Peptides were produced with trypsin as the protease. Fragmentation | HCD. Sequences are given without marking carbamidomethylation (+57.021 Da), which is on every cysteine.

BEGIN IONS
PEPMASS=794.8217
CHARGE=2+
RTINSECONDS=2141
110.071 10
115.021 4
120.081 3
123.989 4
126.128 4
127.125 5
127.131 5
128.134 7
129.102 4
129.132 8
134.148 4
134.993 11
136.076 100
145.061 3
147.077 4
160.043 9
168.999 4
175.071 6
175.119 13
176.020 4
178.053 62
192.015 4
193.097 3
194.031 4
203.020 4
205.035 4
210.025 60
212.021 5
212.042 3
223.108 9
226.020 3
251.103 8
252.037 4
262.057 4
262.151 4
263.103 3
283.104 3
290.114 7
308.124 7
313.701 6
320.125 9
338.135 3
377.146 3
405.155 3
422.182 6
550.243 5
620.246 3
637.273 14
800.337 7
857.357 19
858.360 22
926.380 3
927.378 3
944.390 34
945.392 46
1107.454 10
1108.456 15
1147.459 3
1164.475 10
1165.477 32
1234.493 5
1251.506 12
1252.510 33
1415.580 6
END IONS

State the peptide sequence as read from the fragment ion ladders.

Precursor neutral mass is 1587.629 Da (m/z 794.8217, charge state 2+).

We read the y series from the C-terminus, starting from water plus a proton (19.018):
y1 175.119: +156.101 = R
y2 262.151: +87.032 = S
y3 422.182: +160.031 = C(+57.02)
y4 550.243: +128.061 = Q
y5 637.273: +87.030 = S
y6 800.337: +163.064 = Y
y7 857.357: +57.020 = G
y8 944.390: +87.033 = S
y9 1107.454: +163.064 = Y
y10 1164.475: +57.021 = G
y11 1251.506: +87.031 = S
Between the last y ion and the whole peptide (MH+): 337.13 = residues left unassigned

b series, N-terminal end first, starting from the mass of a proton (1.007):
b2 175.071: +174.064 = maybe S + S
b3 338.135: +163.064 = Y

Combined: <gap 174.064>YSGYSGYSQCSR. These steps give only the mass of each gap.

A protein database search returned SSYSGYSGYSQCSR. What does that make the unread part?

174.064 Da is SS, whose residues add up to 174.064.
The whole peptide comes to 1587.626 Da, against 1587.629 measured.

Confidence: very high
Peaks accounted for: 175.119 y1+, 262.151 y2+, 422.182 y3+, 550.243 y4+, 637.273 y5+, 800.337 y6+, 857.357 y7+, 944.390 y8+, 1107.454 y9+, 1164.475 y10+, 1251.506 y11+, 175.071 b2+, 338.135 b3+, 405.155 y3-NH3+, 620.246 y5-NH3+, 926.380 y8-H2O+, 320.125 b3-H2O+, 147.077 a2+, 290.114 int. YSG-H2O, 308.124 int. YSG, 136.076 immonium Y, 927.378 y8-H2O+ isotope